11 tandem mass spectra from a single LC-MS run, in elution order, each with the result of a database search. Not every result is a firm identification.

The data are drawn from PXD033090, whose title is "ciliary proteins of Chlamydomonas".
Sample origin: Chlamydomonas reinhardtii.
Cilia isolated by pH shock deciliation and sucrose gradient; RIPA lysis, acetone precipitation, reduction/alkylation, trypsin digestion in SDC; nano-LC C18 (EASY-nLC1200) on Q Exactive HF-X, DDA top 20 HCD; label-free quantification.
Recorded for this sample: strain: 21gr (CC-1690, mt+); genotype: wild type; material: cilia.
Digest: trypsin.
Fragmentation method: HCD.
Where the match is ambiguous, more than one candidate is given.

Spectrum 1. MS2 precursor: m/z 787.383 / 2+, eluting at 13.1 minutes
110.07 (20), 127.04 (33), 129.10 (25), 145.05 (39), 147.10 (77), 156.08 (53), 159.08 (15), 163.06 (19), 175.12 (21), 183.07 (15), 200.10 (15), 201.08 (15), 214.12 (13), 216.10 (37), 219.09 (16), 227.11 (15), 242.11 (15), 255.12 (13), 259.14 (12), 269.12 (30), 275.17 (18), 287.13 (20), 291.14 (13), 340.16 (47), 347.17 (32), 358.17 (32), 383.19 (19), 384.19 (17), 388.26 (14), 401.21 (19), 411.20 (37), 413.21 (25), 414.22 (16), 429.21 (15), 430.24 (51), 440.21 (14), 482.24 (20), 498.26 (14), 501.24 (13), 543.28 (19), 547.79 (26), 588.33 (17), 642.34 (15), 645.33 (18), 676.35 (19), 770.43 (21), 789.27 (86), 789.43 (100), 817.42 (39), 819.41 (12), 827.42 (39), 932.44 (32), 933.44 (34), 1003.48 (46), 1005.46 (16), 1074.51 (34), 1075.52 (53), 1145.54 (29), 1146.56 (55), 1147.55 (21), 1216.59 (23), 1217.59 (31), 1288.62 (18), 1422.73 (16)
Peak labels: b2 at 159.08, y1 at 175.12, internal-AGA at 200.10, internal-AAA at 214.12, b3 at 216.10, a4 at 259.14, b4-H2O at 269.12, b4 at 287.13, b5-H2O at 340.16, b5 at 358.17, internal-ASQP at 384.19, b6-H2O at 411.20, y4-NH3 at 413.21, b6 at 429.21, y4 at 430.24, b7-H2O at 482.24, y6 at 645.33, y8 at 817.42, y9 at 932.44, y9 isotope at 933.44, y10 at 1003.48, y11 at 1074.51, y12 at 1145.54, y13 at 1216.59, y13 isotope at 1217.59
Putative peptide: SAGAAAAAADTASQPASR (0.99)
Protein match: Uncharacterized protein (CHLRE_01g019900v5, A0A2K3E5Z8)
Observed mass: 1572.751 Da

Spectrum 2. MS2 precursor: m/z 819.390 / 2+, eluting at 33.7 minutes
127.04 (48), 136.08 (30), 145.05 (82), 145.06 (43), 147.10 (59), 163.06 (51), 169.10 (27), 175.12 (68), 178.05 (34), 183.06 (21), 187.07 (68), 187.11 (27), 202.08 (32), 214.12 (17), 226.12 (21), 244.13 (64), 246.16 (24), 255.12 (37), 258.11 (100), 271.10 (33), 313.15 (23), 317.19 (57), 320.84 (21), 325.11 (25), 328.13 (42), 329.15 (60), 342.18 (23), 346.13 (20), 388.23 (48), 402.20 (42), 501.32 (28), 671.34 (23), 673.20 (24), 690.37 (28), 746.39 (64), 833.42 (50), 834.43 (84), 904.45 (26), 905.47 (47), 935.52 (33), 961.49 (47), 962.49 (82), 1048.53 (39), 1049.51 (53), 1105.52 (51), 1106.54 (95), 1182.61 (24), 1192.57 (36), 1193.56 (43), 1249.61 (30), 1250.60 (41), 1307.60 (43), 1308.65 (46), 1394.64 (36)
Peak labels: b2 at 145.06, y1 at 175.12, internal-SGG at 202.08, internal-AAA at 214.12, b3-H2O at 226.12, b3 at 244.13, y2 at 246.16, b4-H2O at 313.15, y3 at 317.19, y4 at 388.23, y5 at 501.32, y8 at 746.39, y9 at 833.42, y9 isotope at 834.43, y10 at 904.45, y11 at 961.49, y11 isotope at 962.49, y12 at 1048.53, y13 at 1105.52, y14 at 1192.57, y14 isotope at 1193.56, y15 at 1249.61
Putative peptide: SGVSGGSGSGASGGMLAAAR at M+1 (0.99)
Protein match: Ion transport domain-containing protein (CHLRE_02g112200v5, A0A2K3E314)
Observed mass: 1636.765 Da (M+1 peak)

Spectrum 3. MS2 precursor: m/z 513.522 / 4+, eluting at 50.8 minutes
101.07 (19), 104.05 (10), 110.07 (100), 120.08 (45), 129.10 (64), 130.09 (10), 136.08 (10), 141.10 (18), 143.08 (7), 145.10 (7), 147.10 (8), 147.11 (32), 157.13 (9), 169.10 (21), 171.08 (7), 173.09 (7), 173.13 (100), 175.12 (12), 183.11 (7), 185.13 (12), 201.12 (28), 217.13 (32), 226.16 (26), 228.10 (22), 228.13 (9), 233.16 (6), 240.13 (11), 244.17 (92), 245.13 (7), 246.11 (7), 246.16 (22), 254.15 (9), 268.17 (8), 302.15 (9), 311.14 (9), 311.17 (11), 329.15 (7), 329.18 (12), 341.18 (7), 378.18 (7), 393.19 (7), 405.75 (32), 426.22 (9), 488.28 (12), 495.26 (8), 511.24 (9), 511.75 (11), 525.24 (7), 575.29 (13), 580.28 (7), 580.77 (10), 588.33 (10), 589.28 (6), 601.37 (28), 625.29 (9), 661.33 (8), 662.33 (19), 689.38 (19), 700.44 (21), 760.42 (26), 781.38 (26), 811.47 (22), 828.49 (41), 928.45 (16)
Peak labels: imm M at 104.05, imm H at 110.07, y1-H2O at 129.10, y1-NH3 at 130.09, y1 at 147.11, b2 at 226.16, internal-TSG-H2O at 228.10, internal-PAA at 240.13, y2 at 244.17, internal-TSG at 246.11, internal-PAAA at 311.17, b11+++ at 393.19, b10-H2O++ at 511.75, b11-H2O++ at 580.28, b11-NH3++ at 580.77, y6 at 588.33, b11++ at 589.28, y7 at 689.38, y8 at 760.42
Putative peptide: KPAAAMHTMTHLATSGSLPK at M+1 (0.90)
Protein match: Uncharacterized protein (CHLRE_11g467561v5, A8JF23)
Observed mass: 2050.059 Da (M+1 peak)

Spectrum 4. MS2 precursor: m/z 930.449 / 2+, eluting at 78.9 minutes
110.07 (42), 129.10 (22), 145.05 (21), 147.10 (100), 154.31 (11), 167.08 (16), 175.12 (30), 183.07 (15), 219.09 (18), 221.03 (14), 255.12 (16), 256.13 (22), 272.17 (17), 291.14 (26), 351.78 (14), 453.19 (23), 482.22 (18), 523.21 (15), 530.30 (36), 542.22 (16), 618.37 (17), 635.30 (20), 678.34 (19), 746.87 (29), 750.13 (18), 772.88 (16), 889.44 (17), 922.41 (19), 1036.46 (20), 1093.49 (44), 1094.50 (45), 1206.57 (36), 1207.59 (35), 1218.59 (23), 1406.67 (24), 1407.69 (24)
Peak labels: imm H at 110.07, b2-H2O at 167.08, y1 at 175.12, b4 at 453.19, y6 at 530.30, b6-H2O at 635.30, y12 at 1036.46, y13 at 1093.49, y13 isotope at 1094.50, y14 at 1206.57, y16 at 1406.67
Putative peptide: SPMHSILGGGGGYDAVAGGR at M+1 (0.90)
Protein match: Alpha-tubulin N-acetyltransferase (CHLRE_07g345150v5, A0A2K3DKX5)
Observed mass: 1858.883 Da (M+1 peak)

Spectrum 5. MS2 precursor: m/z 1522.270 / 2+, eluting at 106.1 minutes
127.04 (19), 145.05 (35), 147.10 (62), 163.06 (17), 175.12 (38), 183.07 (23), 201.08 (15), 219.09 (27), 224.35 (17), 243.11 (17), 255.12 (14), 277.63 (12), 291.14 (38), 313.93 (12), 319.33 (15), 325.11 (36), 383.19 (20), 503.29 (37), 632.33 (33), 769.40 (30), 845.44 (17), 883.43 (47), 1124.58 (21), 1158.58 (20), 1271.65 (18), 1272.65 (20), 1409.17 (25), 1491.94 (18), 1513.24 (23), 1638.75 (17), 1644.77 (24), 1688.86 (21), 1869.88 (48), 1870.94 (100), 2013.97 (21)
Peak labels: y1 at 175.12, internal-GGQ at 243.11, y4 at 503.29, y5 at 632.33, y6 at 769.40, y7 at 883.43, y9 at 1124.58, y10 at 1271.65, y10 isotope at 1272.65, precursor-NH3++ at 1513.24, y17 at 1869.88, y19 at 2013.97
Putative peptide: LIGGQASTTSLGSPGAGTSQFQINHENTLR at M+1 (0.85) / something else (0.15)
Protein match: Uncharacterized protein (CHLRE_12g531800v5, A8IVW2)
Observed mass: 3042.525 Da (M+1 peak)

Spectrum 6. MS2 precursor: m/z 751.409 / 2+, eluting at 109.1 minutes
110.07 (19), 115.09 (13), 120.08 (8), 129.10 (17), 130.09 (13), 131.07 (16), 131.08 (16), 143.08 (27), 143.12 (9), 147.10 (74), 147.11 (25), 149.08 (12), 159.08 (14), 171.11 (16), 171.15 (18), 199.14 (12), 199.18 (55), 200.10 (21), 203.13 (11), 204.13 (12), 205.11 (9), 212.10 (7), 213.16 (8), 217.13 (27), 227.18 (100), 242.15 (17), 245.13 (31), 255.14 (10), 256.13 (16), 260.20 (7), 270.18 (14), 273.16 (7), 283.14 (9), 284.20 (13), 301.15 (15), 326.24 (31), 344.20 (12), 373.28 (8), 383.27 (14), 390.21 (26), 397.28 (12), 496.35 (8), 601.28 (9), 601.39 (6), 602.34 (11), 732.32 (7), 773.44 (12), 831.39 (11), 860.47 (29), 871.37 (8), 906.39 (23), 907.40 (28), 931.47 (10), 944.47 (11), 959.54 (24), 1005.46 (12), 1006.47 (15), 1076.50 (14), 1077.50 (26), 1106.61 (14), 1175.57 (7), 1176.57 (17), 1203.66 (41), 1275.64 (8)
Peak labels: y1-H2O at 129.10, y1-NH3 at 130.09, y1 at 147.11, a2 at 199.18, y2 at 204.13, b2 at 227.18, internal-VVA at 270.18, b3 at 326.24, internal-LVVA at 383.27, y3 at 390.21, b5 at 496.35, y8 at 906.39, y8 isotope at 907.40, y9 at 1005.46, y9 isotope at 1006.47, y10 at 1076.50, y10 isotope at 1077.50, y11 at 1175.57, y11 isotope at 1176.57
Putative peptide: LLVVAVGENSEWGK at M+1 (0.99)
Protein match: Calcium-transporting ATPase (CHLRE_12g505350v5, A0A2K3D2Z5)
Observed mass: 1500.803 Da (M+1 peak)

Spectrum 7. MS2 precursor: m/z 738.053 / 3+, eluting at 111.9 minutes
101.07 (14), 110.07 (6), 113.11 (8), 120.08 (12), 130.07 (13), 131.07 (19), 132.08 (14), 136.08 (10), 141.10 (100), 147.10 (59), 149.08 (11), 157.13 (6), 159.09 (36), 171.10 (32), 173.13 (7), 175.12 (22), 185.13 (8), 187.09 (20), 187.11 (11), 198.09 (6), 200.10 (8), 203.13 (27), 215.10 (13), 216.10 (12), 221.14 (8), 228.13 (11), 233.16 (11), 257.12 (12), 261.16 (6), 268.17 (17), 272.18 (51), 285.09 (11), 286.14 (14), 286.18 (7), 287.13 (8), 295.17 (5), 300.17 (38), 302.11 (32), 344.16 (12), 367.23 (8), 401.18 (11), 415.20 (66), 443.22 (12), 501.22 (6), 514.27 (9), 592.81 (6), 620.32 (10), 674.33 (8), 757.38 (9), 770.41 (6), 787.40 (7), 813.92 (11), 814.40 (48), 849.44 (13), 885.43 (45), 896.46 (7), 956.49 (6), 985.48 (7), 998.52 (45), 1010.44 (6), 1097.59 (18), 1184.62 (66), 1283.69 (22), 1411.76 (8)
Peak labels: imm Q at 101.07, imm H at 110.07, internal-LA-CO at 157.13, imm W at 159.09, y1 at 175.12, internal-LA at 185.13, internal-VS at 187.11, internal-ASG-H2O at 198.09, internal-AQ at 200.10, internal-DV at 215.10, internal-ASG at 216.10, internal-QV at 228.13, internal-GAQ at 257.12, internal-VSV-H2O at 268.17, a2 at 272.18, internal-DVA at 286.14, internal-VSV at 286.18, internal-ASGA at 287.13, b2 at 300.17, internal-WD at 302.11, internal-SGAQ at 344.16, internal-WDV at 401.18, b3 at 415.20, y8++ at 443.22, b4 at 514.27, y11++ at 592.81, y5 at 620.32, y6 at 757.38, y15++ at 770.41, b16-H2O++ at 787.40, y16++ at 813.92, y7 at 814.40, y17++ at 849.44, y8 at 885.43, y19++ at 956.49, y9 at 998.52, y10 at 1097.59, y11 at 1184.62, y12 at 1283.69, y13 at 1411.76
Putative peptide: IWDVASGAQVSVLAGHNMTVR at M+1 (0.99)
Protein match: NACHT domain-containing protein (CHLRE_17g723450v5, A0A2K3CQG1)
Observed mass: 2211.137 Da (M+1 peak)

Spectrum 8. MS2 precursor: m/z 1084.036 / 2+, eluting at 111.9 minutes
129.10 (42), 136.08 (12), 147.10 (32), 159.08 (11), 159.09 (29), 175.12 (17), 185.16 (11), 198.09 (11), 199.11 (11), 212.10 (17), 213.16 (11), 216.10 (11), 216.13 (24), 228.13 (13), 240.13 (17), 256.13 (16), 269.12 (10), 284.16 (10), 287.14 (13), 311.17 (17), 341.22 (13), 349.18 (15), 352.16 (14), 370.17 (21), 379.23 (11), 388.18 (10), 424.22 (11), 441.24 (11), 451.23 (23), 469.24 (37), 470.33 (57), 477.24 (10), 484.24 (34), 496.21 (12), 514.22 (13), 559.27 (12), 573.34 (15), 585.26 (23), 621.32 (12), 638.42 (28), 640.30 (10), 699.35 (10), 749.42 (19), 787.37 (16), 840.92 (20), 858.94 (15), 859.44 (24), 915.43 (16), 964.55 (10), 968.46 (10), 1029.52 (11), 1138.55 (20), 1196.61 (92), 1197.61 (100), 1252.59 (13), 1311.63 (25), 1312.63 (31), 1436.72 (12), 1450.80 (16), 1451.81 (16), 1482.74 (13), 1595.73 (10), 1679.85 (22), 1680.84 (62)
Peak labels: a2 at 129.10, imm Y at 136.08, y1 at 175.12, b3-H2O at 240.13, b4-H2O at 311.17, y3 at 349.18, b6-H2O at 469.24, y4 at 477.24, y5 at 640.30, y6 at 787.37, y15++ at 840.92, y8 at 1029.52, y10 at 1197.61, y11 at 1312.63, y13 at 1482.74, y15 at 1680.84
Putative peptide: VGTAGTPTGIDPALQ(+0.98)FYQSSR (0.65) / something else (0.35)
Observed mass: 2166.057 Da

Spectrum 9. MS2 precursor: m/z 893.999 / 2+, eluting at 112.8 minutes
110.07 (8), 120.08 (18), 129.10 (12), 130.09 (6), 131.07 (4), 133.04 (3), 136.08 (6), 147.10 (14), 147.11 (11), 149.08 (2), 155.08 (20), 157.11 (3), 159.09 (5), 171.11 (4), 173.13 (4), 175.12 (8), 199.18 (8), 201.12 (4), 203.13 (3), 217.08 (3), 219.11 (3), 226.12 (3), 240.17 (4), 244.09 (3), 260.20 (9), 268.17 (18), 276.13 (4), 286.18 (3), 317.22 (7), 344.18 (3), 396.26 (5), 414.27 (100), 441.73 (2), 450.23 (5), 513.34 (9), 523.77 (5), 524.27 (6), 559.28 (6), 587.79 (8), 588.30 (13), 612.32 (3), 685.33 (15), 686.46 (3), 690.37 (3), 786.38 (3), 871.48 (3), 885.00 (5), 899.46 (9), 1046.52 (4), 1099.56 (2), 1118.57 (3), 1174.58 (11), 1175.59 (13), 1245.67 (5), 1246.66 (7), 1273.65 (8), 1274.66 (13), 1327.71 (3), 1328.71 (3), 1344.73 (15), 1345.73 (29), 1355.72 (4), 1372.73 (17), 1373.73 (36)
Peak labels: imm F at 120.08, y1-H2O at 129.10, y1-NH3 at 130.09, y1 at 147.11, internal-PG at 155.08, internal-GL at 171.11, internal-DT at 217.08, internal-FA at 219.11, y2 at 260.20, internal-PGL at 268.17, internal-FAG at 276.13, y3 at 317.22, y4-H2O at 396.26, y4 at 414.27, b9++ at 450.23, y5 at 513.34, b10++ at 523.77, b10++ isotope at 524.27, b11++ at 559.28, b12++ at 587.79, b12++ isotope at 588.30, b7 at 685.33, b8 at 786.38, b9 at 899.46, b10 at 1046.52, b11-H2O at 1099.56, b12 at 1174.58, b12 isotope at 1175.59, a13 at 1245.67, a13 isotope at 1246.66, b13 at 1273.65, b13 isotope at 1274.66, a14 at 1344.73, a14 isotope at 1345.73, b14 at 1372.73, b14 isotope at 1373.73
Putative peptide: RPSSAADTIFAGVVPGLK at M+1 (0.99)
Protein match: Uncharacterized protein (CHLRE_14g624900v5, A8IUF4)
Observed mass: 1785.983 Da (M+1 peak)

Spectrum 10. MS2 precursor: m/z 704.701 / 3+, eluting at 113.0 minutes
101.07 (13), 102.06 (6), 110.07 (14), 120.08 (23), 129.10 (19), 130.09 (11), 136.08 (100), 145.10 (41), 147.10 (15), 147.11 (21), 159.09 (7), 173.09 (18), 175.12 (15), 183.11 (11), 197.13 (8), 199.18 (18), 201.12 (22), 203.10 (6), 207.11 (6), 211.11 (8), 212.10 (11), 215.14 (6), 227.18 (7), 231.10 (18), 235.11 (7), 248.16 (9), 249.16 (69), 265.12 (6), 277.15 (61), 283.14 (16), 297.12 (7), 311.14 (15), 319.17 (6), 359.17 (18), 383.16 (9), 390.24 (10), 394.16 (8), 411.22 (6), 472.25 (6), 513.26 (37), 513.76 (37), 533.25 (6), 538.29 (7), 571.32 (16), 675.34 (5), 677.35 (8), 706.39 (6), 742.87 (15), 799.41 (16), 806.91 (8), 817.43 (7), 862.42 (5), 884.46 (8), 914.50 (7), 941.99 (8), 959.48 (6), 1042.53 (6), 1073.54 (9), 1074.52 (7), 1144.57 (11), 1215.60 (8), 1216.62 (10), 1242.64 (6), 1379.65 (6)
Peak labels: imm E at 102.06, imm H at 110.07, y1-H2O at 129.10, y1-NH3 at 130.09, imm Y at 136.08, y1 at 147.11, a2 at 249.16, b2 at 277.15, b3 at 390.24, internal-TEY at 394.16, y4 at 538.29, y5 at 675.34, y7-H2O at 884.46, y8 at 959.48, y9 at 1073.54, y10 at 1144.57, y11 at 1215.60
Putative peptide: LYIITEYAANGNLHDYIK at M+1 (0.99)
Protein match: non-specific serine/threonine protein kinase (CHLRE_05g232750v5, Q6UPR2)
Observed mass: 2111.081 Da (M+1 peak)

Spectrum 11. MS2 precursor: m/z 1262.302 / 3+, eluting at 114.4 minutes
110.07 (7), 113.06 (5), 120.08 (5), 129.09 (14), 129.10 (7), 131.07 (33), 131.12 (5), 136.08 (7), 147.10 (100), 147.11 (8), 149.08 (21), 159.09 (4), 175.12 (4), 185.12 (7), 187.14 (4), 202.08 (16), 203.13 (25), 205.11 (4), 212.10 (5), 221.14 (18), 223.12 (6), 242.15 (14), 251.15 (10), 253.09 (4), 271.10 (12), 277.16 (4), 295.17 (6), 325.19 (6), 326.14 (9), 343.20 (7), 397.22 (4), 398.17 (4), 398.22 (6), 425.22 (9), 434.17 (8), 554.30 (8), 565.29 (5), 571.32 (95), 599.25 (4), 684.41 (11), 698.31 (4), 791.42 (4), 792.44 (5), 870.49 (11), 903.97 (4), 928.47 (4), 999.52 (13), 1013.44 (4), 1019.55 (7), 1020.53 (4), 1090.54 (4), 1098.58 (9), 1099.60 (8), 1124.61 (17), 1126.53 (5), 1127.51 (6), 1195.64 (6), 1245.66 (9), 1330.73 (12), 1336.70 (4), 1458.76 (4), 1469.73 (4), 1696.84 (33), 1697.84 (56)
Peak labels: imm H at 110.07, y1-H2O at 129.10, imm Y at 136.08, y1 at 147.11, imm W at 159.09, b2 at 242.15, b3-H2O at 325.19, b3 at 343.20, y10-NH3++ at 554.30, y7 at 791.42, y8 at 928.47, y21++ at 1090.54, y10 at 1124.61, y11 at 1195.64
Putative peptide: LQTYGLADNIHYTIGPNAATEASWAPVHNLTTTNK at M+2 (0.60) / something else (0.40)
Observed mass: 3783.884 Da (M+2 peak)